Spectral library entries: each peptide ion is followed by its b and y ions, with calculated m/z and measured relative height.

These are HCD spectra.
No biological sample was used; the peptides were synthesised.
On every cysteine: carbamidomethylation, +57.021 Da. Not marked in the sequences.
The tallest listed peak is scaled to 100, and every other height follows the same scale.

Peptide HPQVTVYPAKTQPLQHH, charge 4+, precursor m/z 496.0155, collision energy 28
(578.815, 100) y10++
(662.362, 43) b6
(660.346, 26) y11++
(156.077, 20) y1
(386.212, 18) y10+++
(631.331, 17) y5
(563.294, 14) b5
(530.288, 11) y9++
(462.246, 8) b4
(494.770, 8) y8++
(282.150, 8) b5++
(235.119, 7) b2
(860.437, 7) y7
(363.178, 5) b3
(440.567, 5) y11+++
(293.136, 4) y2
(825.425, 4) b7
(709.881, 4) y12++
(316.169, 4) y5++
(421.194, 3) y3
(760.404, 3) y13++
(675.862, 2) b12++
(408.224, 2) b11+++
(988.532, 2) y8
(534.278, 1) y4
(1059.569, 1) y9
(759.390, 1) y6
(413.216, 1) b7++
(561.309, 1) b10++

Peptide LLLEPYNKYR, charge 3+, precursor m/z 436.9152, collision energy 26
(420.722, 100) y6++
(541.785, 50) y8++
(840.436, 31) y6
(598.327, 26) y9++
(227.175, 22) b2
(485.243, 8) y7++
(580.320, 5) y4
(969.479, 3) y7
(743.383, 3) y5
(338.182, 2) y2
(466.277, 2) y3
(175.119, 1) y1
(372.195, 1) y5++
(340.259, 1) b3
(290.664, 1) y4++
(469.302, 1) b4
(1082.563, 1) y8
(566.355, 1) b5

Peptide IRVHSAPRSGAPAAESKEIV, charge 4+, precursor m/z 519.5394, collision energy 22
(653.357, 100) b19+++
(650.865, 71) b13++
(566.820, 54) b11++
(615.662, 46) b18+++
(686.384, 36) b14++
(434.246, 34) b13+++
(575.340, 24) y5
(704.383, 23) y6
(457.925, 22) b14+++
(118.086, 22) y1
(500.939, 16) b15+++
(775.420, 13) y7
(388.213, 11) y7++
(706.381, 8) y14++
(410.567, 7) b12+++
(750.905, 6) b15++
(472.258, 6) y9++
(332.698, 5) b6++
(352.695, 4) y6++
(846.457, 4) y8
(529.950, 3) b16+++
(488.308, 3) y4
(378.216, 3) b11+++
(794.421, 3) b16++
(231.170, 2) y2
(785.415, 2) y16++
(297.180, 2) b5++
(572.648, 2) b17+++
(253.664, 2) b4++
(459.275, 1) b8++
(922.990, 1) b18++

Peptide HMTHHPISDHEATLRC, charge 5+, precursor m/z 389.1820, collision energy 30
(335.150, 100) y2
(448.234, 74) y3
(179.048, 60) y1
(549.281, 51) y4
(507.213, 39) b4
(322.640, 29) b5++
(528.738, 25) b9++
(644.272, 22) b5
(441.528, 21) b11+++
(269.107, 18) b2
(620.318, 17) y5
(597.267, 16) b10++
(749.361, 13) y6
(398.514, 10) b10+++

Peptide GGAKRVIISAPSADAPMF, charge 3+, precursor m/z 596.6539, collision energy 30
(662.373, 100) b14++
(697.891, 89) b15++
(166.086, 61) y1
(394.180, 48) y3
(953.589, 17) b10
(297.127, 15) y2
(604.859, 12) b13++
(569.341, 12) b12++
(569.352, 12) b6
(477.298, 10) b10++
(795.520, 8) b8
(811.938, 8) b17++
(746.418, 8) b16++
(525.825, 6) b11++
(682.436, 4) b7
(465.217, 3) y4
(882.552, 2) b9
(398.264, 2) b8++
(1394.775, 2) b15
(1323.738, 1) b14
(1050.642, 1) b11
(737.890, 1) y14++
(1208.711, 1) b13
(470.283, 1) b5
(441.780, 1) b9++
(341.722, 1) b7++
(186.087, 1) b3

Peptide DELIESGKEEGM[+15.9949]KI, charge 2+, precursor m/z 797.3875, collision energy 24
(358.161, 100) b3
(1123.530, 55) y10
(245.077, 47) b2
(994.487, 42) y9
(675.353, 42) y12++
(618.811, 40) y11++
(471.245, 31) b4
(739.874, 24) y13++
(907.455, 21) y8
(260.197, 19) y2
(464.254, 17) y4
(600.288, 16) b5
(1236.614, 15) y11
(1130.521, 13) b10
(731.840, 12) b13++
(562.269, 10) y10++
(1334.578, 9) b12
(1001.479, 9) b9
(593.296, 9) y5
(722.339, 9) y6
(687.320, 6) b6
(850.434, 5) y7
(1187.543, 3) b11
(872.436, 3) b8

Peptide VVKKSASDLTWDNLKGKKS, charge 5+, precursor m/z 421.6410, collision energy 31
(408.235, 100) b8++
(538.298, 92) y9++
(445.259, 66) y8++
(199.144, 27) b2
(234.145, 24) y2
(234.150, 24) b7+++
(419.261, 21) y4
(588.822, 21) y10++
(547.356, 19) y5
(889.510, 18) y8
(387.745, 17) y7++
(106.050, 15) y1
(464.777, 13) b9++
(815.462, 13) b8
(774.483, 11) y7
(660.440, 8) y6
(359.201, 6) y9+++
(228.171, 6) b4++
(362.240, 4) y3
(392.884, 4) y10+++
(843.465, 4) b15++
(700.435, 4) b7
(825.428, 3) y15++
(350.721, 3) b7++
(613.403, 2) b6
(330.724, 2) y6++
(515.301, 2) b10++
(327.239, 2) b3
(272.492, 2) b8+++